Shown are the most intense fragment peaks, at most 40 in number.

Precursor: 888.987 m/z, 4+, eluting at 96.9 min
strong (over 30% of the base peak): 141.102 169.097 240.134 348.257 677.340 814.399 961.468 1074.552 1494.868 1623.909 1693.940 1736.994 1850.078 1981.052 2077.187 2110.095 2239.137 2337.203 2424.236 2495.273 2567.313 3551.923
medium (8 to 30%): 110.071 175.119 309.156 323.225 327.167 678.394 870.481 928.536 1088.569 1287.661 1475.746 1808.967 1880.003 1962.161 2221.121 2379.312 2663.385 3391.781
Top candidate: [TMTpro]-LALSEEDK[TMTpro]EIIIDSTNVIFHC[Carbamidomethyl]AATVR
ID confidence: fairly confident, 90%
Modified residues: a TMTpro tag on the N-terminus, a TMTpro tag on K8 and carbamidomethylation on C21
Theoretical neutral mass: 3551.9155 Da
Matched intensity: 37%
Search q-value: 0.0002
Precursor neutral mass: 3551.919 Da
Residues whose order the peaks leave open: L1-K8, I12-D13, S14-T15, N16-V17, C21-V25
Fragment ions: 110.071 = imm. H; 175.119 = y1; 677.340 = y6; 814.399 = y7; 961.468 = y8; 1074.552 = y9; 1287.661 = y11; 1475.746 = y13; 1494.868 = b8; 1623.909 = b9; 1736.994 = b10; 1850.078 = b11

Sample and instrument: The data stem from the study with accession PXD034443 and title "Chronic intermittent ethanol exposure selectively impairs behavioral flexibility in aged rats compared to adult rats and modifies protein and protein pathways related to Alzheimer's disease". Material from Rattus norvegicus was analysed. Experimental condition: material: hippocampus; time: aged (70 weeks old at start); tmt mix: ethanol gavage and water gavage rats; fraction: 8. The digestion used trypsin. Analysis was carried out on Q Exactive HF.